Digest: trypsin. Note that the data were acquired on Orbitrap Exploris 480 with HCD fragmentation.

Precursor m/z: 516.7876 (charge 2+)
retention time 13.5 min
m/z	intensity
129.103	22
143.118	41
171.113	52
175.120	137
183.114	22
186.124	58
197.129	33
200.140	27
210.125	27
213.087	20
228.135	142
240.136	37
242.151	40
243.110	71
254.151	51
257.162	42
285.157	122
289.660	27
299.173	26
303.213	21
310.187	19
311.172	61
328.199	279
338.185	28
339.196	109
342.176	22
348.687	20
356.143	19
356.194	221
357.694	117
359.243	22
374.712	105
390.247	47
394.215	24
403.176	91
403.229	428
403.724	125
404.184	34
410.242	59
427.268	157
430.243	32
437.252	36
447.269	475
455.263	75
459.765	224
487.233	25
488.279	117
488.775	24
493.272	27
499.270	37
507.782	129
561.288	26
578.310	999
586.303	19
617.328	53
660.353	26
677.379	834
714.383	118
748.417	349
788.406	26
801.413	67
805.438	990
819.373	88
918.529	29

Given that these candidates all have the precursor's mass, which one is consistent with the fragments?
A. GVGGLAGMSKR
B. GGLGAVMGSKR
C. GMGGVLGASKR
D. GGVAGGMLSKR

B, i.e. GGLGAVMGSKR.

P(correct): 0.99
Ions assigned:
y1+ +R 175.12
y2+ +K 303.21
y3+ +S 390.25
y4+ +G 447.27
y5+ +M 578.31
y5++ 289.66
y6+ +V 677.38
y6++ 339.20
y7+ +A 748.42
y7++ 374.71
y8+ +G 805.44
y9+ +L 918.53
y9++ 459.77
y10++ +G 488.28
b3+ +GGL 228.14
b4+ +G 285.16
b5+ +A 356.19
b6+ +V 455.26
b7+ +M 586.30
y4-NH3+ 430.24
y5-NH3+ 561.29
y6-NH3+ 660.35
y8-NH3+ 788.41
y8-H2O++ 394.22
b3-H2O+ 210.13
b5-H2O+ 338.19
b6-H2O+ 437.25
a3+ 200.14
a4+ 257.16
a5+ 328.20
a6+ 427.27
precursor-H2O++ 507.78
internal-GL-CO 143.12
internal-GL 171.11
internal-LGA 242.15
internal-GLGA 299.17
Likely interfering peptide: ETSPEELAR, charge 2, m/z 516.26; its peaks: y3+ 359.24, y5+ 617.33, y6+ 714.38, y7+ 801.41